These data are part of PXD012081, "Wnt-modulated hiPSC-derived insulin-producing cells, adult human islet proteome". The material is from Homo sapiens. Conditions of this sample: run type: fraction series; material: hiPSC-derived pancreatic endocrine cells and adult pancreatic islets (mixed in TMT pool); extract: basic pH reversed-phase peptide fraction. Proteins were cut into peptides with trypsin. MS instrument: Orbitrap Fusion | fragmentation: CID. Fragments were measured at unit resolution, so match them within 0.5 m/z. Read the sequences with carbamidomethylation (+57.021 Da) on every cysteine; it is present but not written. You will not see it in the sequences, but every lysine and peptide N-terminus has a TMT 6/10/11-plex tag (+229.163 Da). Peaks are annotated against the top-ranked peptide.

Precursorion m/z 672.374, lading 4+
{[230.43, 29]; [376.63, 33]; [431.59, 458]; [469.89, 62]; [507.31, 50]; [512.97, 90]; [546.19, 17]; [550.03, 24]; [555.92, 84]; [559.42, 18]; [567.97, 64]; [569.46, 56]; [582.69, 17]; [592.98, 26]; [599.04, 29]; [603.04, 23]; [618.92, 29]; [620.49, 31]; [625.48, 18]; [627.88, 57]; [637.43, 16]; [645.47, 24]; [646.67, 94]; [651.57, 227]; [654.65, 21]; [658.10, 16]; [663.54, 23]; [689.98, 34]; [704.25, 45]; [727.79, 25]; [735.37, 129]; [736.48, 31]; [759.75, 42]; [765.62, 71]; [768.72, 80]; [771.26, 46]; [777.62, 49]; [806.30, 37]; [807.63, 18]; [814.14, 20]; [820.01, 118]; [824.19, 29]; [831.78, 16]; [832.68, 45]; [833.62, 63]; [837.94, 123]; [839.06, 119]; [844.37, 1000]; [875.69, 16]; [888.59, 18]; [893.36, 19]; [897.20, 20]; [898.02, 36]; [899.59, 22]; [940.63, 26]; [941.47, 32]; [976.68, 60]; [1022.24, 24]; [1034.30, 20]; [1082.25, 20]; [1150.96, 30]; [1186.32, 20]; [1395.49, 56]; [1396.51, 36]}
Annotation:
646.67	y(5)++
768.72	y(7)++ +ED
512.97	y(7)+++
555.92	y(8)+++ +E
976.68	y(11)++ +ASE
651.57	y(11)+++
1034.30	y(12)++ +D
507.31	b(2)+ +YN
620.49	b(3)+ +L
735.37	b(4)+ +D
806.30	b(5)+ +A
1395.49	b(10)+
736.48	b(4)+ M+1
1396.51	b(10)+ M+1
Ranking: {"YNLDASEEEDSNKKK": 0.99}
Mods: only the fixed ones
Theoretical neutral mass: 2685.4633 Da
Species: Homo sapiens
Measured neutral mass: 2685.467 Da